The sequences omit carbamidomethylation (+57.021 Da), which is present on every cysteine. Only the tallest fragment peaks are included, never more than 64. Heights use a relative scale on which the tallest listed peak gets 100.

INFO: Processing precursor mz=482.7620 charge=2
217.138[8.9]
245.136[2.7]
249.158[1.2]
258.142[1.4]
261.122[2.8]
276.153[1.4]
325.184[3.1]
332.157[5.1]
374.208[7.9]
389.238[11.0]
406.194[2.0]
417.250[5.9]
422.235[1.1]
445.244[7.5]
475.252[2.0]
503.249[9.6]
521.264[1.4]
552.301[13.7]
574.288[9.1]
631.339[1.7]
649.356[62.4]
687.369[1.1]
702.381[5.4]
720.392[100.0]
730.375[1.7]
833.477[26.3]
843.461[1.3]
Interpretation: MIAPYLEK, probability 99%
Modified residues: none | Elemental formula: C45H73N9O12S | Calculated monoisotopic mass: 963.5099 Da | Explained intensity: 92% | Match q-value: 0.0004 | Protein match: Thioredoxin domain-containing protein (DAPK24_021030, A0AAV5R1V7) | Position in protein: 61-68 | Species: Pichia kluyveri
Identified fragments:
| m/z | ion |
|---|---|
| 217.138 | a2 |
| 245.136 | b2 |
| 258.142 | y2-H2O |
| 261.122 | int(PY) |
| 276.153 | y2 |
| 325.184 | y5++ |
| 374.208 | int(PYL) |
| 389.238 | y3 |
| 406.194 | int(YLE) |
| 417.250 | y7++ |
| 445.244 | int(IAPY) |
| 503.249 | int(PYLE) |
| 552.301 | y4 |
| 631.339 | y5-H2O |
| 649.356 | y5 |
| 702.381 | y6-H2O |
| 720.392 | y6 |
| 833.477 | y7 |

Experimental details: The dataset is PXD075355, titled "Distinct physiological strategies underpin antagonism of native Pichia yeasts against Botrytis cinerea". The study covers Pichia kudriavzevii and Pichia kluyveri. The sample: material: cells from culture; treatment: mono-culture. Digestion of the proteins employed trypsin. Mass spectrometer used: timsTOF Pro.